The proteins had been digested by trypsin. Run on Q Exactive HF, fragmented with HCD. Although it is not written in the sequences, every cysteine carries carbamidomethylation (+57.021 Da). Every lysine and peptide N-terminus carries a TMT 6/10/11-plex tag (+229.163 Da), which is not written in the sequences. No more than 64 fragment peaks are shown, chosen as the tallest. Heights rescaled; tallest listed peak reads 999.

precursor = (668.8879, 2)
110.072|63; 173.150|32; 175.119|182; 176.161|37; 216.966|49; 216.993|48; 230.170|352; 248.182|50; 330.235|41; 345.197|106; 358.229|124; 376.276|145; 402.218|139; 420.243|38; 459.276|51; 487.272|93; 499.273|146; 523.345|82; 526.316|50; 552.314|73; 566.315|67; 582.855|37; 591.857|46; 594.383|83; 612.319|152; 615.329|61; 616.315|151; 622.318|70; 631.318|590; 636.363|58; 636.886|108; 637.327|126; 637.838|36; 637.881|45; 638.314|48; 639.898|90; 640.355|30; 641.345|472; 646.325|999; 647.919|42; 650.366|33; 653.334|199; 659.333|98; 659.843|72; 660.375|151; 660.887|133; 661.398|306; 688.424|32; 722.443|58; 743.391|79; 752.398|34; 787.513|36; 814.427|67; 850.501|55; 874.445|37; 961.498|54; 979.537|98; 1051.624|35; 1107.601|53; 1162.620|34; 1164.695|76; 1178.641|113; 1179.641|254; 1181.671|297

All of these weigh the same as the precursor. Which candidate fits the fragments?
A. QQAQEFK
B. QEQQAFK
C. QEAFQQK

QEQQAFK, listed as B. Matched b and y fragment ions: 6 for A, 12 for B and 6 for C.

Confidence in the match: firm
Labelled peaks:
- 230.170: intact tag
- 330.235: a1
- 358.229: b1
- 376.276: y1
- 459.276: a2
- 487.272: b2
- 523.345: y2
- 594.383: y3
- 615.329: b3
- 660.375: parent-NH3++
- 722.443: y4
- 743.391: b4
- 814.427: b5
- 850.501: y5
- 961.498: b6
- 979.537: y6